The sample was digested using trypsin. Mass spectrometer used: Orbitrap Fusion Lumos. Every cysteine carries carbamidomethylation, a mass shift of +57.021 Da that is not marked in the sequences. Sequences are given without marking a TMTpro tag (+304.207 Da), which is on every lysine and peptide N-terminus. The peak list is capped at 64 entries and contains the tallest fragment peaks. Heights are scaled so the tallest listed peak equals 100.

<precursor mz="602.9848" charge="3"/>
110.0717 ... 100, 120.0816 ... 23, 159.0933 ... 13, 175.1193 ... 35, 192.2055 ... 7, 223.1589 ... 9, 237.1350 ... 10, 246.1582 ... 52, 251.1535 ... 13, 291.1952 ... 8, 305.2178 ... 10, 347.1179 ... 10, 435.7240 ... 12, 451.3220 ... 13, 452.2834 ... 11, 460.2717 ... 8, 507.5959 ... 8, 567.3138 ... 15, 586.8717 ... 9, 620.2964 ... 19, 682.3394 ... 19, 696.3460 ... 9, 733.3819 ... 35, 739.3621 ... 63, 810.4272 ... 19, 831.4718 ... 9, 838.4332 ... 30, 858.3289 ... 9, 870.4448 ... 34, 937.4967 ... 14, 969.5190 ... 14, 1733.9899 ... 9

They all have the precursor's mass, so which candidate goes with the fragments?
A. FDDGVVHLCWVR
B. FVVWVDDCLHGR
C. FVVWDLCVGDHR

A

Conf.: confident
Fragment matches: 110.0717 [imm. H], 120.0816 [imm. F], 159.0933 [imm. W], 175.1193 [y1], 237.1350 [internal VH], 251.1535 [internal HL], 305.2178 [tag ion], 347.1179 [internal CW], 435.7240 [y6++], 452.2834 [b1], 460.2717 [y3], 567.3138 [b2], 620.2964 [y4], 682.3394 [b3], 733.3819 [y5], 739.3621 [b4], 838.4332 [b5], 870.4448 [y6], 937.4967 [b6], 969.5190 [y7]